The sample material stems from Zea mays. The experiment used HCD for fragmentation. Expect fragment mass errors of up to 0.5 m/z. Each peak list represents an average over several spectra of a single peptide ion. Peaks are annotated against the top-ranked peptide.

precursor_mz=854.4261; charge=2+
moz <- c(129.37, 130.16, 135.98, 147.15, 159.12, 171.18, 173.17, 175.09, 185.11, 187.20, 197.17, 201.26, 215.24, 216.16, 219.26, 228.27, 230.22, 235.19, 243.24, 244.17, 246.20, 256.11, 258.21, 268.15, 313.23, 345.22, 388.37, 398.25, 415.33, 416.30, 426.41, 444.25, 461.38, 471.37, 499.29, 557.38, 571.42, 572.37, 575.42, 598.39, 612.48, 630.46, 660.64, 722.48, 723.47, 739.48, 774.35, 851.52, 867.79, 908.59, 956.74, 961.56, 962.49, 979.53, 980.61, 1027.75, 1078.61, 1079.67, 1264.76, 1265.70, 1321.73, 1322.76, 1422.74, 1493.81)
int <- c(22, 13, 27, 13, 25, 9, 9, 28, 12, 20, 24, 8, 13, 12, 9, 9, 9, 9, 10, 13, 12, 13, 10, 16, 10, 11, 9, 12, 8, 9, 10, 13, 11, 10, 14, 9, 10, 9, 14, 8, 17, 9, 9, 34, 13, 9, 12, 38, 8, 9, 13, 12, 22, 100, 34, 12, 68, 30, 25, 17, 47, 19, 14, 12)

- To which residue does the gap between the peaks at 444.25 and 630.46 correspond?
  The gap is 186.21, which matches tryptophan (W), residue mass 186.08.

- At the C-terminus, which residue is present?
  R, arginine.

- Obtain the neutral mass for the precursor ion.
  1706.838 Da, where the mass equals 2 times (m/z − 1.00728).

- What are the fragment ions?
  175.09,y1 +R
246.20,y2 +A
461.38,y4 +NT
575.42,y5 +N
722.48,y6 +F
851.52,y7 +E
979.53,y8 +Q
1078.61,y9 +V
1264.76,y10 +W
1321.73,y11 +G
1422.74,y12 +T
1493.81,y13 +A
215.24,b2 +IT
444.25,b5 +ATG
630.46,b6 +W
228.27,y2-H2O
557.38,y5-H2O
961.56,y8-H2O
962.49,y8-NH3
197.17,b2-H2O
612.48,b6-H2O
187.20,a2
258.21,a3
416.30,a5
426.41,b5-H2O or y7 2+
159.12,Imm-W
723.47,y6 isotope
980.61,y8 isotope
1079.67,y9 isotope
1265.70,y10 isotope
1322.76,y11 isotope

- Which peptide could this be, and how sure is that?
  ITATGWVQEFNNTAR (almost certain)